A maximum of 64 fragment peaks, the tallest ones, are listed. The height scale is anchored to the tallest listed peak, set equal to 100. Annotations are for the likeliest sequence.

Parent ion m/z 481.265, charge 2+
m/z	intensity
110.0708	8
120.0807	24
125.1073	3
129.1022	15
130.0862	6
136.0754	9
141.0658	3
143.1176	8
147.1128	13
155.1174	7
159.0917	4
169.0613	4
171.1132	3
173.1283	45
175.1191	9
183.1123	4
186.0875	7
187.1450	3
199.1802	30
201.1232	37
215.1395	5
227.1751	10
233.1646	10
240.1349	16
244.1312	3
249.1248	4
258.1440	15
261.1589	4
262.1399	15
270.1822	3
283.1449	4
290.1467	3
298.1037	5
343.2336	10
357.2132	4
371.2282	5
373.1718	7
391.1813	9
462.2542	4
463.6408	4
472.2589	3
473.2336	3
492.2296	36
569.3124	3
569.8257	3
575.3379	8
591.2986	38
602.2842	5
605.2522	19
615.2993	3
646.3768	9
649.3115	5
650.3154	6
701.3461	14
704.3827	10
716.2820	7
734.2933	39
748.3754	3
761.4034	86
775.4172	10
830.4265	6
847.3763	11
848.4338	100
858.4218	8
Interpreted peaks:
848.4338,y(8)
761.4034,y(7)
173.1283,a(2)
591.2986,y(5)
201.1232,b(2)
492.2296,y(4)
240.1349,b(3)-H2O
262.1399,y(2)
258.1440,b(3)
129.1022,y(1)-H2O
147.1128,y(1)
704.3827,y(6)
343.2336,a(4)
391.1813,y(3)
143.1176,int(GL-CO)
373.1718,y(3)-H2O
830.4265,y(8)-H2O
130.0862,y(1)-NH3
371.2282,b(4)
183.1123,b(2)-H2O
357.2132,int(SGLV)
270.1822,int(GLV)
472.2589,precursor-H2O++
244.1312,y(2)-H2O
171.1132,int(GL)
Candidates, best first:
- LSGLVTEDK, probability 0.99
Modifications: none
Elemental formula: C41H72N10O16
Calculated monoisotopic mass: 960.5128 Da
Explained intensity: 61%
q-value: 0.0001
Observed mass: 960.515 Da
Order taken from the database: none
Another precursor seems to contribute: ANEALDSLK [z=2] - b(2) 186.0875, y(4) 462.2542, y(5) 575.3379, y(6) 646.3768, y(7) 775.4172

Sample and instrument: The sample was obtained from Scophthalmus maximus. Cleaved with trypsin. Fragment spectra were generated by HCD and measured on Q Exactive HF.